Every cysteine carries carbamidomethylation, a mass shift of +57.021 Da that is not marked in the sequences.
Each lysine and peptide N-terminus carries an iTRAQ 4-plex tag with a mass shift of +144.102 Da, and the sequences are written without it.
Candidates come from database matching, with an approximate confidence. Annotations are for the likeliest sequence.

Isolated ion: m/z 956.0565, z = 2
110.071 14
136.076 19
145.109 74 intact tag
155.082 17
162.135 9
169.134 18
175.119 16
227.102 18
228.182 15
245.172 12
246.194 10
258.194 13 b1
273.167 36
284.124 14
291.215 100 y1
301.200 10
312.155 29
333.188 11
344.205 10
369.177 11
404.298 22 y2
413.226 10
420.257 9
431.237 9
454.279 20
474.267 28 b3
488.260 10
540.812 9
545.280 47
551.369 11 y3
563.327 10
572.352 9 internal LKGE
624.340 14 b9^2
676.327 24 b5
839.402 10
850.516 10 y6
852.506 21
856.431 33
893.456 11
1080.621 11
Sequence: ITDSDLKGELFIK, 99%
Formula: C79[13C]9H147N18[15N]3O25; Share of listed intensity explained: 39%

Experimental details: Taxon: Mus musculus. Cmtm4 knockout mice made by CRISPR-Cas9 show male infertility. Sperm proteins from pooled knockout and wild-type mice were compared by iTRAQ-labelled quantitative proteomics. Sample details: material: sperm; itraq mix: Cmtm4 knockout and wild type. The sample was digested using trypsin. Run on Q Exactive.